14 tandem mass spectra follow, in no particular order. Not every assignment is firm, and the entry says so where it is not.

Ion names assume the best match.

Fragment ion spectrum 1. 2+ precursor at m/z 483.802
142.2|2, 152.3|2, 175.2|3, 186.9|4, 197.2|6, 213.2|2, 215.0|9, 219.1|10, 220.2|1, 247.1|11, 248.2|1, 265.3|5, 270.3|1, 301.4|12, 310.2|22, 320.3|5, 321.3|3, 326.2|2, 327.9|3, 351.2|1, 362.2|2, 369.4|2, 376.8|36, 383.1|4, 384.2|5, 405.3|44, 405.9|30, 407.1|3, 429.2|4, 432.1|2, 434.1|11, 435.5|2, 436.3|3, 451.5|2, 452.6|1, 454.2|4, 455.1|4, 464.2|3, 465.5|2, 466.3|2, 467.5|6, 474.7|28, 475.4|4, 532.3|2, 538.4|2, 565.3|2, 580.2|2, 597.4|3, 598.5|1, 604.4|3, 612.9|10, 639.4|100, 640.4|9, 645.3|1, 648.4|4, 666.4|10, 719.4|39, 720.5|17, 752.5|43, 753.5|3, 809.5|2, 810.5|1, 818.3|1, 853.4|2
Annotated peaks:
b2-H2O	197.2
y4^2+ or b2	215.0
y3	301.4
b3-H2O	310.2
y6^2+	320.3
y7^2+	376.8
y4	429.2
precursor-H2O^2+	474.7
b5	538.4
y6	639.4
y6 isotope	640.4
b6-H2O	648.4
b6	666.4
y7	752.5
y7 isotope	753.5
Peptide call: LTLPIQPGK (98%)
Cleavages seen: 4 of 8 | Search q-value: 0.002

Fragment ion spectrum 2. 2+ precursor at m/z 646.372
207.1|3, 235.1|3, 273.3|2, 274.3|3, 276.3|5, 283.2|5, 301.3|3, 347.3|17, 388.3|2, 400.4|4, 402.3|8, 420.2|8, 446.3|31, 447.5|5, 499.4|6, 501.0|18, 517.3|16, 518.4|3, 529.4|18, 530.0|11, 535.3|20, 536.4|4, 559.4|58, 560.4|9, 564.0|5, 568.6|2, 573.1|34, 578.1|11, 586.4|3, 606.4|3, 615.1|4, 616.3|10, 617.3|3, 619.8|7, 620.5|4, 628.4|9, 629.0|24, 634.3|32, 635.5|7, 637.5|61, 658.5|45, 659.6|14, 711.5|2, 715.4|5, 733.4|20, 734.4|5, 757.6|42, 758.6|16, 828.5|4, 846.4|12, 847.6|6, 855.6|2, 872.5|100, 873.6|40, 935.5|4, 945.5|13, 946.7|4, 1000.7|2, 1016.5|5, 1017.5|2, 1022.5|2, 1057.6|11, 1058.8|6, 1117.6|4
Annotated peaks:
a2	207.1
b2	235.1
b3-H2O	274.3
y2	276.3
y3	347.3
b4-H2O	402.3
b4	420.2
y4	446.3
y4 isotope	447.5
y9^2+	501.0
b5-H2O	517.3
y10^2+	529.4
b5	535.3
b5 isotope	536.4
y5	559.4
y5 isotope	560.4
y11^2+	573.1
a6	606.4
b6-H2O	616.3
b6	634.3
b6 isotope	635.5
precursor-H2O^2+	637.5
y6	658.5
y6 isotope	659.6
b7-H2O	715.4
b7	733.4
b7 isotope	734.4
y7	757.6
y7 isotope	758.6
b8-H2O	828.5
b8	846.4
b8 isotope	847.6
y8-NH3	855.6
y8	872.5
y8 isotope	873.6
b9	945.5
b9 isotope	946.7
y9	1000.7
b10	1016.5
b10 isotope	1017.5
y10	1057.6
y10 isotope	1058.8
b11	1117.6
Peptide call: FSGKDVVLVATR (50%); alternatively FSGKDVVIVATR (50%)
The I/L forms fit the peaks equally well.

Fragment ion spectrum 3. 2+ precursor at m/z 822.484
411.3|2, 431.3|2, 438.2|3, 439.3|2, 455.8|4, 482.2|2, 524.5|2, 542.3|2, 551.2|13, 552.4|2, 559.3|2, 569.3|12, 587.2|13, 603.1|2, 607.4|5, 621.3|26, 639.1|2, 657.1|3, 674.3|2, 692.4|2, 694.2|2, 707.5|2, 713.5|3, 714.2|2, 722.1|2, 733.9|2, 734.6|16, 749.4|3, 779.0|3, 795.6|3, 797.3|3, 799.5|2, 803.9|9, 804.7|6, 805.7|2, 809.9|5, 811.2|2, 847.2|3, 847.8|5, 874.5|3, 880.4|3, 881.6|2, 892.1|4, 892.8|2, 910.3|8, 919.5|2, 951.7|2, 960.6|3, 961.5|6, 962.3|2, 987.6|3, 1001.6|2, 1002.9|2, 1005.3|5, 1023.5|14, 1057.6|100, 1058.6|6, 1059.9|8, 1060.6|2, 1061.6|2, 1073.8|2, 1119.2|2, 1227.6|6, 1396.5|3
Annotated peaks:
a6	559.3
b6-H2O	569.3
b6	587.2
y5	621.3
y6	734.6
b8	797.3
b9	910.3
y8	960.6
b10	1023.5
y9	1057.6
y9 isotope	1058.6
y11	1227.6
b13	1396.5
Peptide call: LSSEGLPLLLPYITK (99%)
Cleavages seen: 7 of 14 | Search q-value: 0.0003 | Protein's organism: Oryza sativa

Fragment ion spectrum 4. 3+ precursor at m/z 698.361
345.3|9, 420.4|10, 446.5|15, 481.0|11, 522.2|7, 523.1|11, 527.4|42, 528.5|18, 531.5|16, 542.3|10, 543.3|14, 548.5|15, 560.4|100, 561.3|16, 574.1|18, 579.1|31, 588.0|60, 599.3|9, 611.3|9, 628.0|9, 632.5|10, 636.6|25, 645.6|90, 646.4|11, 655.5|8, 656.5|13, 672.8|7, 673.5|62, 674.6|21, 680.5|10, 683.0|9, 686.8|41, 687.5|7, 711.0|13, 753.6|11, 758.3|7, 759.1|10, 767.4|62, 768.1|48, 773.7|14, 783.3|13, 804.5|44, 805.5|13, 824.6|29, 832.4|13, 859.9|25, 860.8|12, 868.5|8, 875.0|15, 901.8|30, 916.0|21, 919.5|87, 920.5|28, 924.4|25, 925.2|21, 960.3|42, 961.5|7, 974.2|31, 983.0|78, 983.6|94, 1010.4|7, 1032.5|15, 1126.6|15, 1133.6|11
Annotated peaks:
y3	345.3
b4	420.4
y4	446.5
b9^2+	481.0
b10-H2O^2+	522.2
b10^2+	531.5
b5	548.5
y5	560.4
y5 isotope	561.3
b11-H2O^2+	579.1
b11^2+	588.0
b12-H2O^2+	636.6
b12^2+	645.6
y6-H2O	655.5
y6	673.5
y6 isotope	674.6
b13^2+	711.0
b14^2+	767.4
y14^2+	773.7
y7	804.5
y7 isotope	805.5
b15^2+	824.6
b16^2+	875.0
y17^2+	901.8
y8	919.5
y8 isotope	920.5
b17^2+	924.4
b18^2+	960.3
y18^2+	983.0
y9	1032.5
y10	1133.6
Peptide call: KYGAKPDAETLDMLNTVAR (99%)
Cleavages seen: 14 of 18 | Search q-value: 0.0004 | Protein's organism: Oryza sativa

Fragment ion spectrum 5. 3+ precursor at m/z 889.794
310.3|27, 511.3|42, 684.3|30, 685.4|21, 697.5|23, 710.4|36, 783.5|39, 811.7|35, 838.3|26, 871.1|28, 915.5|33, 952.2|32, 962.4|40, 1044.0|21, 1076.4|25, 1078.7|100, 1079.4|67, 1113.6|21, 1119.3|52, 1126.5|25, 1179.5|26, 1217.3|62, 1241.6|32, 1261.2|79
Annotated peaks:
y2	310.3
y4	511.3
b7-H2O	684.3
y6	710.4
y7	838.3
b17^2+	915.5
b19^2+	1044.0
y19^2+	1076.4
b20^2+	1079.4
b21-H2O^2+	1113.6
b22^2+	1179.5
y22^2+	1217.3
b23^2+	1261.2
Peptide call: AYPLADAQLTMTILDLVQQASNYK (90%)
Cleavages seen: 8 of 23 | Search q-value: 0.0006 | Protein's organism: Oryza sativa

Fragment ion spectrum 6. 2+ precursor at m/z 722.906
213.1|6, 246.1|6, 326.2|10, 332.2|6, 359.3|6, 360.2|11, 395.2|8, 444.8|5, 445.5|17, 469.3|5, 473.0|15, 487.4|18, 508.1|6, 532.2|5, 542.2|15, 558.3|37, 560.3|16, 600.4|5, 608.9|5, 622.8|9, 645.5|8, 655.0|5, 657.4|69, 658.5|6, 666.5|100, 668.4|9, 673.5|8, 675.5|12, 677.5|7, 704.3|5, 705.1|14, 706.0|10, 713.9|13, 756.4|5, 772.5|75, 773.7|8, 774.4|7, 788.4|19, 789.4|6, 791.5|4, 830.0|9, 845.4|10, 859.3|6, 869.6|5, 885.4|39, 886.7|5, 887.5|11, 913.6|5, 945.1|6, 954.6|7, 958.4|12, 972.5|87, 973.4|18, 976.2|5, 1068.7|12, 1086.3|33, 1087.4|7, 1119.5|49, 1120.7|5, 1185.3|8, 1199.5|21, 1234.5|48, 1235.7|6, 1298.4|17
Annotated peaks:
y2	246.1
b3	326.2
y3	359.3
y4-H2O	469.3
b4	473.0
y4	487.4
a5	532.2
b5-H2O	542.2
y5	558.3
b5	560.3
y6	657.4
y6 isotope	658.5
y12^2+	666.5
b6	673.5
precursor-H2O^2+	713.9
y7	772.5
b7	788.4
b7 isotope	789.4
a8	859.3
b8-H2O	869.6
y8	885.4
b8	887.5
y9-H2O	954.6
b9	958.4
y9	972.5
y9 isotope	973.4
b10	1086.3
b10 isotope	1087.4
y10	1119.5
y10 isotope	1120.7
b11	1199.5
y11	1234.5
b12	1298.4
Peptide call: LPDFSLDVAQIVK (99%)
Cleavages seen: 12 of 12 | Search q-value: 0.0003

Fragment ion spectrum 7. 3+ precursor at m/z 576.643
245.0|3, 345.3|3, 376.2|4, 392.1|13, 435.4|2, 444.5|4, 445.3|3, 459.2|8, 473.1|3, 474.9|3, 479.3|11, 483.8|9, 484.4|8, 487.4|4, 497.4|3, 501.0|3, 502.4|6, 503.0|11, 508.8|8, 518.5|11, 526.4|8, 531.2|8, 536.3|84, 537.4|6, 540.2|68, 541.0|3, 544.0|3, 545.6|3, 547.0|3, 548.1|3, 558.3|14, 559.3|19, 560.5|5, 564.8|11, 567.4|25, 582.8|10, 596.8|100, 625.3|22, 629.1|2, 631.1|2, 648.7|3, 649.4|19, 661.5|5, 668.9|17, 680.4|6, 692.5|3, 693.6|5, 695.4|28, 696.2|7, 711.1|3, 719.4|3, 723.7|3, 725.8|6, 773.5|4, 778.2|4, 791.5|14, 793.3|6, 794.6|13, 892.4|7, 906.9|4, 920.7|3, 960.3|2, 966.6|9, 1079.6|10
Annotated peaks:
y3	392.1
y4	479.3
b9^2+	483.8
y5	536.3
y5 isotope	537.4
b10^2+	540.2
b11^2+	596.8
b12^2+	625.3
y6	649.4
b13^2+	668.9
b15^2+	791.5
a7	794.6
b9	966.6
b10	1079.6
Peptide call: DVHFLPISGLLGSNMK (99%)
Cleavages seen: 6 of 15 | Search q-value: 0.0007

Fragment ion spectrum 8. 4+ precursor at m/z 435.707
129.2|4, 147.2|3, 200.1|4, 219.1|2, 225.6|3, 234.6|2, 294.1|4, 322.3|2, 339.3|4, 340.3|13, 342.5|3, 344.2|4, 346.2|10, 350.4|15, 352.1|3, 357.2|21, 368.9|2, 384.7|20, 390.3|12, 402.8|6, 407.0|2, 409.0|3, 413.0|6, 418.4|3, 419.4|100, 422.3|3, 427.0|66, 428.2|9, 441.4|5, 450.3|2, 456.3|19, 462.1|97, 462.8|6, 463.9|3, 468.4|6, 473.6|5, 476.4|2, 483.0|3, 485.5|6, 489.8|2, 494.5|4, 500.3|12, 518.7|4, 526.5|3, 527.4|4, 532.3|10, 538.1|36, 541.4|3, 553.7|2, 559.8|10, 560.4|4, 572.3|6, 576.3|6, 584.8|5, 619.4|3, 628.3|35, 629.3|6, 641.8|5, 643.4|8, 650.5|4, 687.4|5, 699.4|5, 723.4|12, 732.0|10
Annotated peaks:
y1	147.2
b3-NH3	340.3
b3	357.2
b9^3+	390.3
y9^3+	419.4
y3	441.4
y10^3+	462.1
y11^3+	500.3
b12^3+ or y12-H2O^3+	532.3
y12^3+	538.1
y8^2+	559.8
y4	572.3
y9^2+	628.3
y5	687.4
b11^2+	732.0
Peptide call: KIDKHMYHDMYMK (99%)
Cleavages seen: 10 of 12 | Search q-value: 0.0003

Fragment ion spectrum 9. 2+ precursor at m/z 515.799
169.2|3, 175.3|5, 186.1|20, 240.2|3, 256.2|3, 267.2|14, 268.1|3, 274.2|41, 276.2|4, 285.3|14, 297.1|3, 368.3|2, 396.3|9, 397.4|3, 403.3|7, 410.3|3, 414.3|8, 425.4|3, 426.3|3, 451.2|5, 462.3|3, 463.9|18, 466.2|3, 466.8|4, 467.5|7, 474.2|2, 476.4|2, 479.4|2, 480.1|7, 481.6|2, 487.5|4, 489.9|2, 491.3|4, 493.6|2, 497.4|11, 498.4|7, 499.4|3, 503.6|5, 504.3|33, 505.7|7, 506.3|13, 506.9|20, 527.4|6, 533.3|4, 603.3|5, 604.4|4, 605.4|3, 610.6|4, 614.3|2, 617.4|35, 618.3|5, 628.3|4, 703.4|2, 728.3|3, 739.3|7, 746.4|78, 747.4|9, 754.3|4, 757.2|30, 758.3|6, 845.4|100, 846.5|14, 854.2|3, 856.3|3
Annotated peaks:
b2-NH3	169.2
y1	175.3
b2	186.1
y2-H2O	256.2
b3-H2O	267.2
y2	274.2
b3	285.3
b4-H2O	396.3
b4-H2O isotope	397.4
y3	403.3
b4	414.3
y4	504.3
precursor-H2O^2+	506.9
b5	527.4
y5	617.4
y5 isotope	618.3
b6	628.3
y6	746.4
y6 isotope	747.4
b7	757.2
b7 isotope	758.3
y7	845.4
y7 isotope	846.5
Peptide call: GKVEITEVR (99%)
Cleavages seen: 7 of 8 | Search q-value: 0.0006

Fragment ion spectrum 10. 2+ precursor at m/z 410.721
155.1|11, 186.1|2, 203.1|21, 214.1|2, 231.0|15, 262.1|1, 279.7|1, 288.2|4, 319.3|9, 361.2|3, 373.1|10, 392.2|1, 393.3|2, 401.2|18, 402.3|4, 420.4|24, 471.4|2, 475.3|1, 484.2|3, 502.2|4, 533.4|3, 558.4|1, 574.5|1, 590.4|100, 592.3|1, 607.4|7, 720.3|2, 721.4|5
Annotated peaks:
a2	203.1
b3	288.2
y3	319.3
y7^2+	361.2
b4	401.2
y4	420.4
b5-H2O	484.2
b5	502.2
y5	533.4
y6	590.4
y7	721.4
Peptide call: VMGITGSR (99%)
Cleavages seen: 5 of 7 | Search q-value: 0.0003

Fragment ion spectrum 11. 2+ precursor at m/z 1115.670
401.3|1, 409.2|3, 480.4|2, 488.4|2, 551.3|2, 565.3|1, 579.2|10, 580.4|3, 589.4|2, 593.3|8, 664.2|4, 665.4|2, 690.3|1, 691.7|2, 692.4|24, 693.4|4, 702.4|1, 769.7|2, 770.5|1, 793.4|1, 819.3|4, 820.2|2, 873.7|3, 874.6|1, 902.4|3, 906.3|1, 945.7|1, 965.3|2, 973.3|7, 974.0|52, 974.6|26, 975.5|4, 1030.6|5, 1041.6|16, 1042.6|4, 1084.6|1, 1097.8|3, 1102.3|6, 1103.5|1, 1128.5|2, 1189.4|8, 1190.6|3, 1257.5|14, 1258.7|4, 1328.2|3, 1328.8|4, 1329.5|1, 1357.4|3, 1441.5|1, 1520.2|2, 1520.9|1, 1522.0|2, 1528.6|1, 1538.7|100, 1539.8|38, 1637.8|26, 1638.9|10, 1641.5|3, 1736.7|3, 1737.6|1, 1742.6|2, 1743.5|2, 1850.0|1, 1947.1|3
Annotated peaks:
b6	593.3
a7	664.2
b7	692.4
b7 isotope	693.4
y16^2+	819.3
b9	902.4
y19^2+	974.0
y20^2+	1030.6
y10	1041.6
y10 isotope	1042.6
b11	1102.3
b11 isotope	1103.5
y11	1128.5
b12	1189.4
b12 isotope	1190.6
y12	1257.5
y13	1328.8
y15	1538.7
y15 isotope	1539.8
y16	1637.8
y16 isotope	1638.9
y17	1736.7
y17 isotope	1737.6
y19	1947.1
Peptide call: GLIPLVVPLAESPAGNLTSLLR (99%)
Cleavages seen: 9 of 21 | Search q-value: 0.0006 | Protein's organism: Oryza sativa

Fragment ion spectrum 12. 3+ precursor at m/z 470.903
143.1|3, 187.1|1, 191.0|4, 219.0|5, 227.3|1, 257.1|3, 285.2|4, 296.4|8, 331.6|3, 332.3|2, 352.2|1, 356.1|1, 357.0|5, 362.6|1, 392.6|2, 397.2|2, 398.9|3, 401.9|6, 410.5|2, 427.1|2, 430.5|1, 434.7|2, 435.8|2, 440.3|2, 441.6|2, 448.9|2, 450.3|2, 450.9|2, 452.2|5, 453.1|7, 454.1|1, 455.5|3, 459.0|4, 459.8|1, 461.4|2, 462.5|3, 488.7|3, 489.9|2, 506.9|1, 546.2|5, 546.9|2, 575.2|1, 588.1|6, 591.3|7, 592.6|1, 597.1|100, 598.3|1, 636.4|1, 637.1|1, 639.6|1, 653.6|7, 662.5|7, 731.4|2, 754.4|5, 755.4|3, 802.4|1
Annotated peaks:
a2	191.0
b2	219.0
y6^2+	331.6
y8^2+	453.1
y9^2+	488.7
y10^2+	546.2
y5	591.3
y11^2+	597.1
Peptide call: SMTDADKAPFVTK (99%)
Cleavages seen: 6 of 12 | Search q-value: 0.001 | Protein's organism: Oryza sativa

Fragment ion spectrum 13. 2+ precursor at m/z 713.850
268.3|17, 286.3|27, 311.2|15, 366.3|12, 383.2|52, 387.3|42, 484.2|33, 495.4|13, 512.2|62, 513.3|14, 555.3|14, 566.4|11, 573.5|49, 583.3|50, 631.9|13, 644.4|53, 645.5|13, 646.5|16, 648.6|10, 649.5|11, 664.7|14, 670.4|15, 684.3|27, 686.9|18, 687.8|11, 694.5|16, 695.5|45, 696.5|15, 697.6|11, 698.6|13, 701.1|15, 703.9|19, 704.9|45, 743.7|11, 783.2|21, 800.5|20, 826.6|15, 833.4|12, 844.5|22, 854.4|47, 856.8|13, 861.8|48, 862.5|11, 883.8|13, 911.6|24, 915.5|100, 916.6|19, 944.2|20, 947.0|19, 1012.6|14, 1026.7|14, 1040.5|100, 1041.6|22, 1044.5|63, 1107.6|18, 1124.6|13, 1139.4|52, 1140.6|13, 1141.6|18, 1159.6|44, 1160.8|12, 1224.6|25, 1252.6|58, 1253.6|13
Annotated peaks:
b2	268.3
b3	383.2
y3	387.3
a4	484.2
b4	512.2
b4 isotope	513.3
a5	555.3
y5	573.5
b5	583.3
y6	644.4
y6 isotope	645.5
a6	684.3
precursor-H2O^2+	704.9
b7	783.2
y8	844.5
b8	854.4
b9	911.6
y9	915.5
y9 isotope	916.6
b10	1040.5
b10 isotope	1041.6
y10	1044.5
b11	1139.4
b11 isotope	1140.6
y11-H2O	1141.6
y11	1159.6
a12	1224.6
b12	1252.6
b12 isotope	1253.6
Peptide call: [Gln->pyro-Glu]-QRDEAEAAGEVLR (99%)
Cleavages seen: 10 of 12 | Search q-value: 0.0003

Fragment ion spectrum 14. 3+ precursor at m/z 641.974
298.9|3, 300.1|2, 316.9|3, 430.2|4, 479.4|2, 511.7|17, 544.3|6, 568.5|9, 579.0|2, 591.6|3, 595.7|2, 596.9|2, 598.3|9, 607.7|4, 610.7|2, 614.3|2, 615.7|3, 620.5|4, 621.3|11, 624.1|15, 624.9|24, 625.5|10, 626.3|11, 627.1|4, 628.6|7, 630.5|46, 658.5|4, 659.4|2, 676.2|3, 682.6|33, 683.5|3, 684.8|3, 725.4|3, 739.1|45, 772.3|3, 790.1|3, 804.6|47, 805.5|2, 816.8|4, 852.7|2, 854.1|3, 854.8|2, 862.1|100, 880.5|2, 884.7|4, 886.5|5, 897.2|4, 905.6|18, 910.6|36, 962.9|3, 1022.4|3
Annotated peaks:
b4-H2O	430.2
y4	479.4
b5-NH3	544.3
y9^2+	568.5
y10^2+	624.9
y5	626.3
b6	676.2
y11^2+	682.6
y6	725.4
y12^2+	739.1
b7-NH3	772.3
y13^2+	804.6
y14^2+	862.1
y15^2+	905.6
Peptide call: NSDMLDLLHC[Carbamidomethyl]VFGFQK (99%)
Cleavages seen: 10 of 15 | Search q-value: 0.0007 | Protein's organism: Oryza sativa

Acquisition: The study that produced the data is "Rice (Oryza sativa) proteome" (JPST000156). Sample from Oryza sativa. Shotgun proteogenomics of undifferentiated cultured rice cells to build a proteome database that maps peptides to the rice genome and finds novel gene features. Tryptic digests were analysed unfractionated or after strong cation exchange or isoelectric focusing fractionation. Tryptic digests of cultured rice cell proteins, optionally fractionated by SCX or IEF; nanoLC-MS/MS on an LTQ Orbitrap hybrid ion trap-orbitrap. Protease: trypsin. Instrument of acquisition: LTQ Orbitrap. Fragment m/z values are accurate only to about 0.5.